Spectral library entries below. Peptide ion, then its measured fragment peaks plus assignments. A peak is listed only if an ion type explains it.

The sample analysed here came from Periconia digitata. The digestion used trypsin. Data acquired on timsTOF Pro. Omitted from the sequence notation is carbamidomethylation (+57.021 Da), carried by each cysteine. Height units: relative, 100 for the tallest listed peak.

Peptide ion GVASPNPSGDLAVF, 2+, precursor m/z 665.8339
    [315.1670, 5] b_4
    [805.4080, 12] y_8
    [882.3870, 18] b_10
    [978.4650, 5] b_11-17
    [995.4760, 13] b_11
    [1048.4990, 33] b_12-18
    [1066.5200, 100] b_12
    [1103.5229, 5] y_11
    [1165.5760, 29] b_13
Assignment confidence: 0.99

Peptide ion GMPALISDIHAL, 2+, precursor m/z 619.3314
    [282.1770, 3] internal PAL
    [340.1940, 3] y_3
    [357.1550, 4] b_4
    [437.2110, 1] internal DIHA
    [470.2380, 4] b_5
    [568.3020, 6] y_5
    [610.3240, 2] precursor-18^2+
    [655.3400, 21] y_6
    [768.4220, 37] y_7
    [881.5070, 27] y_8
    [952.5480, 15] y_9
    [1049.5909, 100] y_10
Assignment confidence: 0.99

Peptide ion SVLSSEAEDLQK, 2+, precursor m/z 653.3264
    [300.1840, 10] b_3
    [387.2180, 7] b_4
    [451.7090, 2] y_8-17^2+
    [456.2360, 3] b_5-18
    [503.2750, 8] y_4
    [603.2880, 3] b_6
    [609.8040, 2] y_11^2+
    [632.3200, 13] y_5
    [656.3160, 2] b_7-18
    [703.3540, 22] y_6
    [814.3920, 4] y_7-18
    [832.3970, 28] y_7
    [901.4270, 8] y_8-18
    [918.3900, 5] b_9
    [919.4320, 60] y_8
    [988.4500, 3] y_9-18
    [989.4420, 6] y_9-17
    [1006.4640, 100] y_9
    [1101.5280, 7] y_10-18
    [1119.5439, 79] y_10
Assignment confidence: 0.99

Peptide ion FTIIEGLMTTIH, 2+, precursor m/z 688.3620
    [344.1910, 30] b_3-18
    [356.2170, 3] internal IIE
    [362.2060, 6] b_3
    [370.2060, 5] y_3
    [471.2510, 19] y_4
    [602.2920, 13] y_5
    [679.3570, 5] precursor-18^2+
    [715.3700, 16] y_6
    [772.3960, 100] y_7
    [883.4310, 18] y_8-18
    [901.4410, 95] y_8
    [996.5130, 3] y_9-18
    [1006.5350, 6] b_9
    [1014.5230, 81] y_9
    [1127.6110, 33] y_10
Assignment confidence: 0.99